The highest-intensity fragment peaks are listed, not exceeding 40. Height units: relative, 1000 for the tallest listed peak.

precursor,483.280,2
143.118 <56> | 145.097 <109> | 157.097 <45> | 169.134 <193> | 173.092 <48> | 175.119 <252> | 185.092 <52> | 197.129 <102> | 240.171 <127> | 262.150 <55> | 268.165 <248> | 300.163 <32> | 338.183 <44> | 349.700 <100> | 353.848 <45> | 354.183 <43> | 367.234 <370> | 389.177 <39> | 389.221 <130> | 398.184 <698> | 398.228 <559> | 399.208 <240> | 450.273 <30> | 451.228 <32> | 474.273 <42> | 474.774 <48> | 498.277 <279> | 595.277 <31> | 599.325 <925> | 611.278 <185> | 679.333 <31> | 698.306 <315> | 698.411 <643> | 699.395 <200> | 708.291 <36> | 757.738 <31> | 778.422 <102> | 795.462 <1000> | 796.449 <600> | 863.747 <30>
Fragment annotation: 599.325 [y5], 398.228 [y7²⁺], 367.234 [b3], 498.277 [y4], 175.119 [y1], 268.165 [b2], 399.208 [y3], 169.134 [internal PV-CO], 389.221 [y7-H2O²⁺], 240.171 [a2], 197.129 [internal PV], 778.422 [y7-NH3], 349.700 [y6²⁺], 143.118 [a1], 262.150 [y2], 474.774 [precursor-NH3²⁺], 338.183 [internal TVH], 474.273 [precursor-H2O²⁺], 300.163 [y5²⁺], 450.273 [b4-H2O]
Putative peptide: [Acetyl]-KPVTVHSR (firm)
PTMs: acetylation on the N-terminus | Molecular formula: C42H72N14O12 | Intensity explained: 48% | Backbone bonds with an ion: 7 of 7 | From protein: Large ribosomal subunit protein eL19 (RPL19, P84098) | Organism: Homo sapiens | Observed mass: 964.545 Da

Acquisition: This one is from Homo sapiens. Recorded for this sample: run type: fraction series; strain: Jurkat; material: cell lysate; extract: ubiquitinated peptides (COFRADIC enrichment); method: Q Exactive. Proteins were subjected to digestion with trypsin. Peptides were fragmented with HCD.